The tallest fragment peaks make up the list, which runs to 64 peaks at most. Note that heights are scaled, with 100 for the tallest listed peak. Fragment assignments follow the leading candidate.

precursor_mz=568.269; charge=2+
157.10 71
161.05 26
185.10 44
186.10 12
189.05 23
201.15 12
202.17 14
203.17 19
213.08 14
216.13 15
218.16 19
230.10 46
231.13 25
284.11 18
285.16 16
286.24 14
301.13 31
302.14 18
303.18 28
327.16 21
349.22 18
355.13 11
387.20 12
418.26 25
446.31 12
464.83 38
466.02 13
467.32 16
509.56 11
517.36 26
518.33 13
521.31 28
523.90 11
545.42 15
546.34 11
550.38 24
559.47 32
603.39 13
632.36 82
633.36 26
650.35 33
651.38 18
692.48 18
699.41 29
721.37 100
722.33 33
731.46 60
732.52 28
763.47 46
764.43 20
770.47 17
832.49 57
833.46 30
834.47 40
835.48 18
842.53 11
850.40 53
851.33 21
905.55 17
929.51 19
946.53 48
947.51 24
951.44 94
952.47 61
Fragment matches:
218.16 → y2 +AK
349.22 → y3 +M
521.31 → y5 +GD
650.35 → y6 +E
721.37 → y7 +A
850.40 → y8 +E
951.44 → y9 +T
185.10 → b2 +AL
286.24 → b3 +T
201.15 → y2-17
157.10 → a2
387.20 → a4
559.47 → parent-18^2+
651.38 → y6 isotope
722.33 → y7 isotope
851.33 → y8 isotope
952.47 → y9 isotope
Proposed peptide: ALTEAEGDMAK [near certain]
Modified residues: none
Explained intensity: 36%
Bond coverage: 7 of 10
Observed mass: 1134.523 Da
Residues the ladder does not order: A1-L2, G7-D8, A10-K11

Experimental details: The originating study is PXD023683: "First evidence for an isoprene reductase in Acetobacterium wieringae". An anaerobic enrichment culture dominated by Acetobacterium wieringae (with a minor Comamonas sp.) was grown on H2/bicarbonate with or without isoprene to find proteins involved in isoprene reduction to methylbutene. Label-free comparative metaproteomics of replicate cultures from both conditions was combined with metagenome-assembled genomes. The sample: organism: enrichment culture (Acetobacterium wieringae and Comamonas sp.); material: cells; medium: H2/bicarbonate minimal medium; treatment: no isoprene; time: 10 days. The peptides come from proteins digested with trypsin. Precursors were fragmented using HCD; instrument: Orbitrap Fusion Lumos. MS2 resolution: low (0.5 m/z tolerance).